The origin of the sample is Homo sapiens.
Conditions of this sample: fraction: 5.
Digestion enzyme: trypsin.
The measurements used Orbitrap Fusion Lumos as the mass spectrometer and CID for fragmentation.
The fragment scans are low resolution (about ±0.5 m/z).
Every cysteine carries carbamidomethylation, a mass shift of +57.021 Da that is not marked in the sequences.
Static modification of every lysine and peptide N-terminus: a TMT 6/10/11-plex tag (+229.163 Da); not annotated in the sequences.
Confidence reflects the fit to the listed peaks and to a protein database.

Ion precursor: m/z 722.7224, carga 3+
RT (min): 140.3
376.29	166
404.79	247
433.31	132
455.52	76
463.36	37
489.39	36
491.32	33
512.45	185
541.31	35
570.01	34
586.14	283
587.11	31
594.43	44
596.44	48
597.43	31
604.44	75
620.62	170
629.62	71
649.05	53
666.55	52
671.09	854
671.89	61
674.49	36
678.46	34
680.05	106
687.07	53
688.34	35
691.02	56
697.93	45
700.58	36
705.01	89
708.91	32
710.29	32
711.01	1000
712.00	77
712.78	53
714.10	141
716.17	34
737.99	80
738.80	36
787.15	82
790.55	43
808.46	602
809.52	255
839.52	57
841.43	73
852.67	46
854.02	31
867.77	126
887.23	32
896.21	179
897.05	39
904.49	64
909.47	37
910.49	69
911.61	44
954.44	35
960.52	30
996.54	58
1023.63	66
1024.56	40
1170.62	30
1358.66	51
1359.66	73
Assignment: FELYQIFSTPDYGK
Confidence in the match: 0.99
Other candidates: none close
Modifications: only the fixed ones
Mass error: +0.1 ppm
Share of listed intensity explained: 54%
From protein: E3 ubiquitin-protein ligase UBR2 (UBR2, Q8IWV8)
Taxon: Homo sapiens
Neutral mass: 2165.145 Da
Stretches of unproven order: F1-Q5, P10-D11
Annotated peaks: 376.29 = y1+; 404.79 = y5++; 433.31 = y2+; 512.45 = b6++; 586.14 = b7++; 596.44 = y3+; 620.62 = b8-H2O++ or y9-NH3++; 671.09 = b9-H2O++; 680.05 = b9++; 808.46 = y5+; 809.52 = y5+ isotope; 867.77 = b12++; 896.21 = b13++; 909.47 = y6+; 910.49 = b5+; 911.61 = b5+ isotope; 996.54 = y7+; 1023.63 = b6+; 1024.56 = b6+ isotope; 1170.62 = b7+; 1358.66 = b9+